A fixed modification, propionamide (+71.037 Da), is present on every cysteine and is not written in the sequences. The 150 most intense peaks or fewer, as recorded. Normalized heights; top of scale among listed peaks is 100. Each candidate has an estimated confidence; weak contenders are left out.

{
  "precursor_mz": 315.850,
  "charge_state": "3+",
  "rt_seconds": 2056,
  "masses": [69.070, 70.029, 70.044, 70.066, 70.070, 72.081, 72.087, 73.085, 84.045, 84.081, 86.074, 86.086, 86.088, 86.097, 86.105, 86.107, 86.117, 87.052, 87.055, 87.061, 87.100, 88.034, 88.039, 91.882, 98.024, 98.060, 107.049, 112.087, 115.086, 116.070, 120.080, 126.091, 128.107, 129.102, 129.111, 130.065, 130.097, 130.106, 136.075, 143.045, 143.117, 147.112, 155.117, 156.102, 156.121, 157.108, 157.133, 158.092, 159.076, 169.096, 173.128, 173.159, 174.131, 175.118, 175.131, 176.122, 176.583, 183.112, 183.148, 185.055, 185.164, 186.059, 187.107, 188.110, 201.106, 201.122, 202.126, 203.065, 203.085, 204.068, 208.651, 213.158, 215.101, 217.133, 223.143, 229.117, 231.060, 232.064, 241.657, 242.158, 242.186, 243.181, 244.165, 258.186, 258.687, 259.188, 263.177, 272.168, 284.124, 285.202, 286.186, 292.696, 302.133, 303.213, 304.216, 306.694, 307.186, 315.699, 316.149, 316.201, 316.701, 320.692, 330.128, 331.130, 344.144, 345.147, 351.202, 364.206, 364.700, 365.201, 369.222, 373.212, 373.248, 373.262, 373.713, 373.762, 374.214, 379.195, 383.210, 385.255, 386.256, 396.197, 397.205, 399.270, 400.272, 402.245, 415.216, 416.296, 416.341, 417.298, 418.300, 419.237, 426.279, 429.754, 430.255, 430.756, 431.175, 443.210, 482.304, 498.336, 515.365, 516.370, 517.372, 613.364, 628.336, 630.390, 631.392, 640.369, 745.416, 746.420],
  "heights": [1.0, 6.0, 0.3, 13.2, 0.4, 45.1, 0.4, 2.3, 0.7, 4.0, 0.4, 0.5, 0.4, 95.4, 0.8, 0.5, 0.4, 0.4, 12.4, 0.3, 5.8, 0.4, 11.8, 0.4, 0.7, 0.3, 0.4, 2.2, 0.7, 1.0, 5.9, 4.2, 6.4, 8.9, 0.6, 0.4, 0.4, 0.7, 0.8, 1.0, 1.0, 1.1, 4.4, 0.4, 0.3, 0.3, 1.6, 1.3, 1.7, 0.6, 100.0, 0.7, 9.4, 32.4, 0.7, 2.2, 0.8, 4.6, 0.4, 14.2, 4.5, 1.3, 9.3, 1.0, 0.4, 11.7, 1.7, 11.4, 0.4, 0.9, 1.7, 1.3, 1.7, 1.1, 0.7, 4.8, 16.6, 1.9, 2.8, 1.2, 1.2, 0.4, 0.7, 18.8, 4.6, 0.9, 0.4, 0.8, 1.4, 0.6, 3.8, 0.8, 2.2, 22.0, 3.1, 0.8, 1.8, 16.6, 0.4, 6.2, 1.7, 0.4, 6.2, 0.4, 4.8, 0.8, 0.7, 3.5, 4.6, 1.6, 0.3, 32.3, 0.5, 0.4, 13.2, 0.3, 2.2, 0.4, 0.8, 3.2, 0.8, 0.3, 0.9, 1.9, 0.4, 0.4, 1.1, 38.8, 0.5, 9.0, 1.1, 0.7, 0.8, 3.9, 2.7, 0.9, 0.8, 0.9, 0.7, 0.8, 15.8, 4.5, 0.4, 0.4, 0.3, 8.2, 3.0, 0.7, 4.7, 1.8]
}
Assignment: SLDDVIKR (secure)
Modified residues: none | Explained intensity: 79% | Backbone bonds with an ion: 7 of 7 | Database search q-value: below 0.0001 | Species: Homo sapiens | Precursor neutral mass: 944.528 Da
Annotation: a2 = 173.13; imm(L/I) = 86.10; imm(V) = 72.08; y3 = 416.30; y1 = 175.12; y6++ = 373.21; y2 = 303.21; y4++ = 258.19; internal-DD = 231.06; y4 = 515.37; y6++ iso1 = 373.71; imm(D) = 88.04; b2 = 201.12; internal-DD-CO = 203.07; a2 iso1 = 174.13; internal-DV-CO = 187.11; y3 iso1 = 417.30; y5 = 630.39; internal-DDV = 330.13; internal-LD = 229.12; internal-LDD = 344.14; y6 = 745.42; y6-NH3++ = 364.70; b2-H2O = 183.11; y4++ iso1 = 258.69; internal-VI-CO = 185.16; y4 iso1 = 516.37; imm(K-NH3) = 84.08; y7++ = 429.75; y2-NH3 = 286.19; y6-H2O++ = 364.21; y2 iso1 = 304.22; y5 iso1 = 631.39; y7++ iso1 = 430.26; imm(V) iso1 = 73.09; y1 iso1 = 176.12; y6++ iso2 = 374.21; imm(R-NH3) = 112.09; y3-NH3 = 399.27; internal-DD iso1 = 232.06; y5-NH3++ = 307.19; y6 iso1 = 746.42; b2 iso1 = 202.13; internal-DV = 215.10; y3++ = 208.65; y6-NH3++ iso1 = 365.20; y1-NH3 = 158.09; internal-VI = 213.16; internal-IK = 242.19; y3 iso2 = 418.30; internal-DV-CO iso1 = 188.11; y4++ iso2 = 259.19; y7++ iso2 = 430.76; internal-DD-CO iso1 = 204.07; internal-LDDV = 443.21; y4-NH3 = 498.34; y5-H2O++ = 306.69; b4 = 431.18; internal-LDD iso1 = 345.15; y2-H2O = 285.20; y4 iso2 = 517.37; y5-NH3 = 613.36; y3-NH3 iso1 = 400.27; internal-DDV iso1 = 331.13; y1-H2O = 157.11

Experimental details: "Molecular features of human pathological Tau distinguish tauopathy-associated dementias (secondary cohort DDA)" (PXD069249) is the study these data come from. Source species: Homo sapiens. Pathological Tau was isolated from post-mortem brain tissue of people with different tauopathies to find disease-specific molecular features. This subset compares progressive supranuclear palsy, corticobasal degeneration and Pick's disease in one brain region (Brodmann area 39). Recorded for this sample: material: brain tissue, Brodmann area 39; extract: sarkosyl-insoluble fraction; clinical group: corticobasal degeneration. Proteins were cut into peptides with trypsin. The mass spectrometer used was Q Exactive HF, with HCD as the fragmentation method.